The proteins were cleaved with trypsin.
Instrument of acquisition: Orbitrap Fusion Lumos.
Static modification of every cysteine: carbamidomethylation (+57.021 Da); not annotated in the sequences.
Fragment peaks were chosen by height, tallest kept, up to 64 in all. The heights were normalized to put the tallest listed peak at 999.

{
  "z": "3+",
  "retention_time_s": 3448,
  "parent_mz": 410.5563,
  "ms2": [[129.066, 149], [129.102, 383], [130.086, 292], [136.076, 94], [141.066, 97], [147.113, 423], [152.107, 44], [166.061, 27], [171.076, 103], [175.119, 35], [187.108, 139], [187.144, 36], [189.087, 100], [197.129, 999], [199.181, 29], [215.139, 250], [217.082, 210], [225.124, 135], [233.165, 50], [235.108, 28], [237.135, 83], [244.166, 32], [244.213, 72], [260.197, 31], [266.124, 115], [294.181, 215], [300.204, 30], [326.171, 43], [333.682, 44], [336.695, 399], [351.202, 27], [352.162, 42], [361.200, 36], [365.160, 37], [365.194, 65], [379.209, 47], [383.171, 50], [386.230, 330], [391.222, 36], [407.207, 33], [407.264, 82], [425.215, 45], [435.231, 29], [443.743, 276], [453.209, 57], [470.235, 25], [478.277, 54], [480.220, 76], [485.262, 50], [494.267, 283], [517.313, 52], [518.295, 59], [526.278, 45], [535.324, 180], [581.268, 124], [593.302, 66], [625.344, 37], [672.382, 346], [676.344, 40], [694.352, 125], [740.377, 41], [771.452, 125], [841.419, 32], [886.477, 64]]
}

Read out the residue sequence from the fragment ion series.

In neutral form, the 3+ precursor at m/z 410.5563 has a mass of 1228.647 Da.

y series, reading in from the C-terminus, initial value water plus a proton (19.018):
y1 147.113: +128.095 = K
y2 294.181: +147.068 = F
y3 407.264: +113.083 = L/I
y4 535.324: +128.060 = Q
y5 672.382: +137.058 = H
y6 771.452: +99.070 = V
y7 886.477: +115.025 = D
Spacing between the final y ion and MH+: 343.18 = a gap of unknown composition

Together the steps give {343.18}DVHQLFK, with each open stretch written as its mass. Read L as L or I.

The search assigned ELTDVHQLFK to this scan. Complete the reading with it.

The gap of 343.18 is ELT, calculated 343.174.
Its calculated mass is 1228.645 Da, and the precursor gives 1228.647.

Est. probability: 99%
Peaks accounted for:
147.113	y1
336.695	y5 2+
129.102	y1-H2O
672.382	y5
386.230	y6 2+
130.086	y1-NH3
494.267	y8 2+
443.743	y7 2+
215.139	a2
294.181	y2
217.082	internal-TD
535.324	y4
225.124	b2-H2O
771.452	y6
266.124	internal-HQ
189.087	internal-TD-CO
237.135	internal-VH
407.264	y3
480.220	internal-DVHQ
365.194	internal-VHQ
886.477	y7
518.295	y4-NH3
453.209	internal-TDVH
478.277	internal-VHQL
517.313	y4-H2O
485.262	y8-H2O 2+
379.209	internal-HQL
526.278	internal-HQLF
326.171	b3-H2O
352.162	internal-DVH
435.231	y7-NH3 2+